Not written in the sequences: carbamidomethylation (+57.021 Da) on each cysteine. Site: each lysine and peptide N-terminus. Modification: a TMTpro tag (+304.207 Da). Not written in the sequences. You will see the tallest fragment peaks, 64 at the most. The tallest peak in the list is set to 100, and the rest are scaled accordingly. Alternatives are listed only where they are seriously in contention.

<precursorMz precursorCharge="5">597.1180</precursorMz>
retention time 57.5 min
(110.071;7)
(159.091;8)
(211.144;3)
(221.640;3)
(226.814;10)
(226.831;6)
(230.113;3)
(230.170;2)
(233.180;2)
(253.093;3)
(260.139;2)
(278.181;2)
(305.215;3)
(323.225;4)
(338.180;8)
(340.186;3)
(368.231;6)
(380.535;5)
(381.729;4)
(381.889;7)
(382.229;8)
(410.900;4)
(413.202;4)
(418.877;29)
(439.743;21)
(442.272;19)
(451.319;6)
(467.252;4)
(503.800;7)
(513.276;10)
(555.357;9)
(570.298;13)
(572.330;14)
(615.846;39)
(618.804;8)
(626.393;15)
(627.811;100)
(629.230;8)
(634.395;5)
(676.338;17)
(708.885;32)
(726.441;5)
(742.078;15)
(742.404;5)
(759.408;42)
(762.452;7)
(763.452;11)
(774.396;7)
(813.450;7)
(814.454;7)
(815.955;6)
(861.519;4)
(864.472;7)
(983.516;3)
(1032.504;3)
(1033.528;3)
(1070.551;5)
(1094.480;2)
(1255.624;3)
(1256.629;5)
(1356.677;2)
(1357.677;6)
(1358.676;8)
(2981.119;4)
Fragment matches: 451.32: y1, 503.80: y6 2+, 572.33: y7 2+, 381.89: y7 3+, 615.85: y8 2+, 410.90: y8 3+, 708.89: y9 2+, 759.41: y10 2+, 815.96: y11 2+, 864.47: y12 2+, 442.27: b1, 221.64: b1 2+, 555.36: b2, 278.18: b2 2+, 626.39: b3, 763.45: b4, 382.23: b4 2+, 439.74: b5 2+, 513.28: b6 2+, 570.30: b7 2+, 380.54: b7 3+, 627.81: b8 2+, 418.88: b8 3+, 676.34: b9 2+, 618.80: b8-H2O 2+, 774.40: b11-H2O 2+, 211.14: internal PL, 253.09: internal HD, 110.07: imm. H, 159.09: imm. W, 305.22: intact tag
Best candidate: HIAHDFNDPLTWSHNRVEGK (confidence 99%)
Mods: only the fixed ones; Monoisotopic mass: 2980.5553 Da; Explained intensity: 74%; Cleavages seen: 15 of 19; Neutral mass: 2980.554 Da; Residues whose order the peaks leave open: N15-G19

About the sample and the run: The digesting enzyme was trypsin. Note that the instrument was Orbitrap Fusion Lumos.